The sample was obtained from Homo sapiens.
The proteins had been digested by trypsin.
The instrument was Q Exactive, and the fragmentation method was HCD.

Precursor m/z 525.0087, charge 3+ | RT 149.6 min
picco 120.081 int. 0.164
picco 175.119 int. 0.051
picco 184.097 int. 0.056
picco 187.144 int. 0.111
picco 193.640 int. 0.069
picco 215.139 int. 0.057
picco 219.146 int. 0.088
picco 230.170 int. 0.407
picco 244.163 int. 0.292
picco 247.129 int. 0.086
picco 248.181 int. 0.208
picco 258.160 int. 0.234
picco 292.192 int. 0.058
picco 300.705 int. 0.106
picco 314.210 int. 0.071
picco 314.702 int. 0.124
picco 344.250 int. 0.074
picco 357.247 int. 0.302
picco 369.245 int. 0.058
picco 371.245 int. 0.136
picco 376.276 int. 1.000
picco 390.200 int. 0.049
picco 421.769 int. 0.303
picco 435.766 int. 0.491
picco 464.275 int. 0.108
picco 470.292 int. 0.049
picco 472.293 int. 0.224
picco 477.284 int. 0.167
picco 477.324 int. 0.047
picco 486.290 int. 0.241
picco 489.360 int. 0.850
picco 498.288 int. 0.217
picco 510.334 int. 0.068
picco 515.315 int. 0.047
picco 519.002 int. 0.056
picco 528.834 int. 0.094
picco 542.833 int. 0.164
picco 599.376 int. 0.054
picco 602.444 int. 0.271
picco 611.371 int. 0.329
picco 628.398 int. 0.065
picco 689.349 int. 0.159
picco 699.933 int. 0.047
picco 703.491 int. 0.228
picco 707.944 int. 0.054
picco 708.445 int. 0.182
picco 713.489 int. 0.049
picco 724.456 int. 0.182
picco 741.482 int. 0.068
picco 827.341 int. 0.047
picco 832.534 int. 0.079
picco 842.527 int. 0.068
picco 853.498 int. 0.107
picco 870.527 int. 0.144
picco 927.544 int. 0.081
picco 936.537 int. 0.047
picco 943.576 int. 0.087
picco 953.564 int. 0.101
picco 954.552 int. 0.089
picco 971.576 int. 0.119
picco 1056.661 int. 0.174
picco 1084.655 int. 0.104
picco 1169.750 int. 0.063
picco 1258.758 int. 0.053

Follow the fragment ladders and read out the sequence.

Precursor m/z 525.0087, charge 3+, neutral mass 1572.004 Da.

y series | from C-terminus | start H2O + H+ (19.018):
y1 376.276: +357.258 = K(+229.16)
y2 489.360: +113.084 = L/I
y3 602.444: +113.084 = L/I
y4 703.491: +101.047 = T
y5 832.534: +129.043 = E
From the last y ion to the intact peptide (MH+): 740.48 = a stretch that the mass alone does not identify

b series from the N-terminal end, starting value H+ (1.007):
b2 515.315: +514.308 = a gap that may be E + R, or V + W, after taking off the terminal +229.16 (this step gives no order)
b3 628.398: +113.083 = L/I
b4 741.482: +113.084 = L/I
b5 870.527: +129.045 = E
b6 971.576: +101.049 = T
b7 1084.655: +113.079 = L/I
Remainder from the last b ion to MH+ minus water: 470.35 = a gap that may be K(+229.16) + L/I (this step gives no order)

Combined: [514.308]LLETLLK[TMT6plex]. These steps give only the mass of each gap. Each L may be isoleucine.

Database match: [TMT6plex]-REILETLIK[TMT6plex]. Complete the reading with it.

The gap of 514.308 is [TMT6plex]-RE, calculated 514.307.
Its calculated mass is 1572.002 Da, and the precursor gives 1572.004.

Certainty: very strong
Peak labels: 187.144 -> int TL-CO; 193.640 -> b1++; 215.139 -> int TL; 230.170 -> whole tag; 258.160 -> b2++; 314.702 -> b3++; 371.245 -> b4++; 376.276 -> y1; 435.766 -> b5++; 477.284 -> b6-H2O++; 486.290 -> b6++; 489.360 -> y2; 498.288 -> b2-NH3; 515.315 -> b2; 519.002 -> precursor-H2O+++; 542.833 -> b7++; 599.376 -> b8++; 602.444 -> y3; 611.371 -> b3-NH3; 628.398 -> b3; 703.491 -> y4; 713.489 -> a4; 724.456 -> b4-NH3; 741.482 -> b4; 832.534 -> y5; 842.527 -> a5; 853.498 -> b5-NH3; 870.527 -> b5; 943.576 -> a6; 953.564 -> b6-H2O; 954.552 -> b6-NH3; 971.576 -> b6; 1056.661 -> a7; 1084.655 -> b7